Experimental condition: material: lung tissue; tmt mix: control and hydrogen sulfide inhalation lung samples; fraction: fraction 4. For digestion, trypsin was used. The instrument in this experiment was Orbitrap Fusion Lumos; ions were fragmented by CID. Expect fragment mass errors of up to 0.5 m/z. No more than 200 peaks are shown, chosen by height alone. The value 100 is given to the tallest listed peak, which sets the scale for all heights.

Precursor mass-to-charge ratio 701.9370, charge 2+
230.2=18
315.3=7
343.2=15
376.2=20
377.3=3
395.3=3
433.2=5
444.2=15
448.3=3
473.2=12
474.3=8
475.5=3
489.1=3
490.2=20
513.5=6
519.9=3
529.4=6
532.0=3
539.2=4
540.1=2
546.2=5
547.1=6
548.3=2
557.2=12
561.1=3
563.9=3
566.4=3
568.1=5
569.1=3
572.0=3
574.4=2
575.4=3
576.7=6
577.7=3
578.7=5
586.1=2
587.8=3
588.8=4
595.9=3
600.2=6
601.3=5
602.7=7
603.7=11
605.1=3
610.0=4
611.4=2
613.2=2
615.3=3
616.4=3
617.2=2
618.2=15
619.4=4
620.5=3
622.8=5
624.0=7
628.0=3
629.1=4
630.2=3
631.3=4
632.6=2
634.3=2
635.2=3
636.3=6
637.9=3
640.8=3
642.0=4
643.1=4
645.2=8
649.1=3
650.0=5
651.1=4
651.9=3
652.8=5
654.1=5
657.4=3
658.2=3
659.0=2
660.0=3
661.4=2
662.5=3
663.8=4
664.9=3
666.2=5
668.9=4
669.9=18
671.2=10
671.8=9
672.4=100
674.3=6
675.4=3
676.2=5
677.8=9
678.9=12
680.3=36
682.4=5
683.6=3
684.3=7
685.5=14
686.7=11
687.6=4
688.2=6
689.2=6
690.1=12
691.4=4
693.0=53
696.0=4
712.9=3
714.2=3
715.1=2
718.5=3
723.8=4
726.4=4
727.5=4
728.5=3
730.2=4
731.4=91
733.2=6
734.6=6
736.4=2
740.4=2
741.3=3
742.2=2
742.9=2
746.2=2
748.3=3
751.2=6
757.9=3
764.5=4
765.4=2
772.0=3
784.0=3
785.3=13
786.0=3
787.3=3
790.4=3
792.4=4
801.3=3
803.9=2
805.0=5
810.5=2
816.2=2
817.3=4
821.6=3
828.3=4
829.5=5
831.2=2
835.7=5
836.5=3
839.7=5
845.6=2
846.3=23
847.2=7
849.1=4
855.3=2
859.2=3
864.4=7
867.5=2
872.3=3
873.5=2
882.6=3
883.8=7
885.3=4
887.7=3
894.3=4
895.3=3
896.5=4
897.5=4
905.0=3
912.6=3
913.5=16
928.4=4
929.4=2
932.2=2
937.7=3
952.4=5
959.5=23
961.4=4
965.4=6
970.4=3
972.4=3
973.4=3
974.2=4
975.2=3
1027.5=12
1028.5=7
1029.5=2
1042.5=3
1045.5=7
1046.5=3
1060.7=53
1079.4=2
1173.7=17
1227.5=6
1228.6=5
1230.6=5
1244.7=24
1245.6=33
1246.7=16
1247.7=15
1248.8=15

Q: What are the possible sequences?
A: [+229.1629]-LTLDLQNK[+229.1629]
Match confidence: 99%

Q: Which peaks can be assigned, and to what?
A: 376.2 y1, 490.2 y2, 618.2 y3, 731.4 y4, 846.3 y5, 959.5 y6, 1060.7 y7, 343.2 b1, 444.2 b2, 557.2 b3, 672.4 b4, 785.3 b5, 913.5 b6, 1027.5 b7, 473.2 y2-NH3, 539.2 b3-H2O, 693.0 p-H2O++, 377.3 y1 M+1, 619.4 y3 M+1, 847.2 y5 M+1, 1028.5 b7 M+1